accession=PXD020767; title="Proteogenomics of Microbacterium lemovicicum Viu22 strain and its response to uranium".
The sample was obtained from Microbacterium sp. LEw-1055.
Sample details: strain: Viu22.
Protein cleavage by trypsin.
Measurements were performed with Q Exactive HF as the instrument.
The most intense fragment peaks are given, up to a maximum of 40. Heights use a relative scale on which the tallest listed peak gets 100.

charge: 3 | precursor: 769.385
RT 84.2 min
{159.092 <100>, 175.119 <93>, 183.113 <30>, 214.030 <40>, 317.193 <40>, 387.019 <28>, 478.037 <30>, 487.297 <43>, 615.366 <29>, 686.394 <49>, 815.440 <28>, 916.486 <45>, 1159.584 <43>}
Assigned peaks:
mz,ion
175.119,y1 +R
317.193,y3 +AA
487.297,y5 +AV
686.394,y7 +AQ
815.440,y8 +E
916.486,y9 +T
1159.584,y11 +GW
183.113,b2-H2O
159.092,immonium W
Sequence: VTYSNPEVASVGWTEAQAVAAR (high)
Calculated monoisotopic mass: 2305.1339 Da
Observed mass: 2305.133 Da
Residues the ladder does not order: V1-V11, G12-W13, A16-Q17, A18-V19